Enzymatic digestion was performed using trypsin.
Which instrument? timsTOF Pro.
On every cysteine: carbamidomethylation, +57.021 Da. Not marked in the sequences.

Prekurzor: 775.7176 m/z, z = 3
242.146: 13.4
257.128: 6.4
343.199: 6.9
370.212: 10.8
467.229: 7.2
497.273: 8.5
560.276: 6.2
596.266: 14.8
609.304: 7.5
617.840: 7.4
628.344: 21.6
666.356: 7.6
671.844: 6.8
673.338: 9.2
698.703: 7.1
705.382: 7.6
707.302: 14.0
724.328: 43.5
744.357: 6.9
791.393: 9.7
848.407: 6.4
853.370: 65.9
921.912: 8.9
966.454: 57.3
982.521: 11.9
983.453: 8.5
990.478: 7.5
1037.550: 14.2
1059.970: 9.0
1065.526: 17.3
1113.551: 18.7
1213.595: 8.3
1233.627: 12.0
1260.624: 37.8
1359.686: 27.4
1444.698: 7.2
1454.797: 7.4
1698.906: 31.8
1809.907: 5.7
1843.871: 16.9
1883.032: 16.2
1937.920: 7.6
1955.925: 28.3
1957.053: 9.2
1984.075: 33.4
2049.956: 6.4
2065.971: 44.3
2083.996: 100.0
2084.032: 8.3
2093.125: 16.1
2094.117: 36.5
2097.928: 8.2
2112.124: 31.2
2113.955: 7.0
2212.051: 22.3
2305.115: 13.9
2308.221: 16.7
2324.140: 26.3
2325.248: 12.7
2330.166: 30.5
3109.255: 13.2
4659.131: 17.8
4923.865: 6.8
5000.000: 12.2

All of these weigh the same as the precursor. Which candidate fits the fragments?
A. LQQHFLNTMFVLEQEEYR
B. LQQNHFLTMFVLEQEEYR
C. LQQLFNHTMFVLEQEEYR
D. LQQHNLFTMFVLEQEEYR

Answer C: LQQLFNHTMFVLEQEEYR. Counting the matched b and y ions gives 16 for A, 16 for B, 18 for C and 16 for D.

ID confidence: confident
Fragment ions:
2083.996	y16
853.370	y6
966.454	y7
2065.971	y16-H2O
724.328	y5
1260.624	b10
1955.925	y15
1359.686	b11
2212.051	y17
1113.551	b9
1065.526	y8
596.266	y4
707.302	y5-NH3
242.146	b2
982.521	b8
370.212	b3
921.912	y14++
1937.920	y15-H2O
1444.698	y11
467.229	y3
671.844	b11-NH3++
848.407	y13++